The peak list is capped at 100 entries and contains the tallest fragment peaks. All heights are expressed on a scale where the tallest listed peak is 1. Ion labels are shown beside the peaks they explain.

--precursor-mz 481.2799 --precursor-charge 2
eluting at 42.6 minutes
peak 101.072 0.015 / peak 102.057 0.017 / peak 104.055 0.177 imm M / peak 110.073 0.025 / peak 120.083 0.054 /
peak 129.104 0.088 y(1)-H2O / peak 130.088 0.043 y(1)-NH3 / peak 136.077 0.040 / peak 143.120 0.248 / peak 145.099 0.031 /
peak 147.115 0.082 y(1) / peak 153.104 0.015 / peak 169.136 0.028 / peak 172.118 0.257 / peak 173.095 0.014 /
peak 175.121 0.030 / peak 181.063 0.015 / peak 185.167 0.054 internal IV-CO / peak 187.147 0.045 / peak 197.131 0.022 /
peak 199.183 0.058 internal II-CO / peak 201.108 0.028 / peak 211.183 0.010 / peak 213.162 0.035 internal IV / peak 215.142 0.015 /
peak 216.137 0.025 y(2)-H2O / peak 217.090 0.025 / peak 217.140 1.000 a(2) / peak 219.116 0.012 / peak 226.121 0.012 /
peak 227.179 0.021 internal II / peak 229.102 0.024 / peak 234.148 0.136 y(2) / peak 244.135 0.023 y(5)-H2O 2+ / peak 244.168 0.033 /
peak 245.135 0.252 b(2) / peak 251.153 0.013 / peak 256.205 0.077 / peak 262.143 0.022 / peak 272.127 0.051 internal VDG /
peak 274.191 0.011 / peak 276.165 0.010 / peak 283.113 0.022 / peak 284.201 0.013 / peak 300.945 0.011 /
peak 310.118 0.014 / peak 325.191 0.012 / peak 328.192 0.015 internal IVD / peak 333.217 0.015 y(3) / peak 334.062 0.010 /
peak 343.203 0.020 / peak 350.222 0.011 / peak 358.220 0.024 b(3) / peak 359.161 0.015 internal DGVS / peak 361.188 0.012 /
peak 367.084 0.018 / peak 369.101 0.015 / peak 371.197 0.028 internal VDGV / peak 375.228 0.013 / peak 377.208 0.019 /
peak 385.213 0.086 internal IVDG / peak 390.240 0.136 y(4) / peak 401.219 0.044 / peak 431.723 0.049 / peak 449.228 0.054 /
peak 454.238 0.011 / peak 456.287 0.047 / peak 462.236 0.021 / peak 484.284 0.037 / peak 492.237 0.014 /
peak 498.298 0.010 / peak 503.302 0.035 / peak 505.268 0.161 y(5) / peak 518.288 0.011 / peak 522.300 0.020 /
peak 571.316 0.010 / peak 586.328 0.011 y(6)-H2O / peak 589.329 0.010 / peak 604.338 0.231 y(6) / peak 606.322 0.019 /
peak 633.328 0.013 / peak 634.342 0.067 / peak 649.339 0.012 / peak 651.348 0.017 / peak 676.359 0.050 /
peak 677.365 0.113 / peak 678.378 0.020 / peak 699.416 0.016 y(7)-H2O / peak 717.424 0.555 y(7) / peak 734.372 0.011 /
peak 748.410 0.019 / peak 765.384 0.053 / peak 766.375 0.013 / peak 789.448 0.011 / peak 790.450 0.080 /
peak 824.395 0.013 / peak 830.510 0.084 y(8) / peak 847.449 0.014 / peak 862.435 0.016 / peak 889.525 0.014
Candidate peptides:
#1 MIIVDGVSK - 0.99
PTMs: none; Chemical formula: C42H76N10O13S; Monoisotopic mass: 960.5314 Da; Cleavages seen: 8 of 8; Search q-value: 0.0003; Precursor neutral mass: 960.545 Da; Order not fixed by the main ion series: none

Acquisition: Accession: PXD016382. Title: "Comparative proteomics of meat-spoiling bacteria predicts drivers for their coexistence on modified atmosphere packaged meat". Sample details: material: bacterial cells; medium: meat simulation medium; time: exponential growth phase. For digestion, trypsin was used. The instrument was Q Exactive HF-X, and the fragmentation method was HCD.